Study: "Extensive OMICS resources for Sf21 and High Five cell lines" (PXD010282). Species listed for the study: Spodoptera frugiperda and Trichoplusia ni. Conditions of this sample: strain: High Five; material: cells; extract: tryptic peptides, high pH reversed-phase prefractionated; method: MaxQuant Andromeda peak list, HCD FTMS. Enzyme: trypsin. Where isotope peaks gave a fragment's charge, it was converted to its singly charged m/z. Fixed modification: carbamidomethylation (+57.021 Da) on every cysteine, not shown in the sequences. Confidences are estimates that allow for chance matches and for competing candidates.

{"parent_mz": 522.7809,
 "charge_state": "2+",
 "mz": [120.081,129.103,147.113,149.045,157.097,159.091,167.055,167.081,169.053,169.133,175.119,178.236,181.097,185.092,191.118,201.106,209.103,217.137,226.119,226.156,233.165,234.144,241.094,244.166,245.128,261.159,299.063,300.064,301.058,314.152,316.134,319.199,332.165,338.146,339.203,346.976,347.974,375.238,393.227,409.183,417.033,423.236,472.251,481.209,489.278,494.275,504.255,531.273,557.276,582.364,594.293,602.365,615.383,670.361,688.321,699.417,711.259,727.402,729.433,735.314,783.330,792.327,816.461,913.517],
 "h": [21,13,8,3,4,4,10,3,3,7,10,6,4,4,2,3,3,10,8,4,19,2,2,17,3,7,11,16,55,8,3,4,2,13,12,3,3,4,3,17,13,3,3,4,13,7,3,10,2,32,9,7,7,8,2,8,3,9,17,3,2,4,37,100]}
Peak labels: y1 = 147.113, y2 = 244.166, y5 = 582.364, y6 = 729.433, y7 = 816.461, y8 = 913.517, b3 = 316.134, b6 = 688.321, y1-H2O = 129.103, y2-H2O = 226.156, a2 = 201.106, internal PQL = 339.203, internal PSFPQ = 557.276, internal PSFPQL = 670.361, imm F = 120.081
Candidate peptides:
  MPSFPQLPK (0.99)
Elemental formula: C49H77N11O12S | Theoretical neutral mass: 1043.5474 Da | Explained intensity: 44% | Bond coverage: 7 of 8 | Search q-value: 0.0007 | Protein: Nuclear export mediator factor NEMF (LOC113504953, A0A7E5WRL0) | Protein positions: 794-802 | Precursor neutral mass: 1043.547 Da | Order not fixed by the main ion series: P5-Q6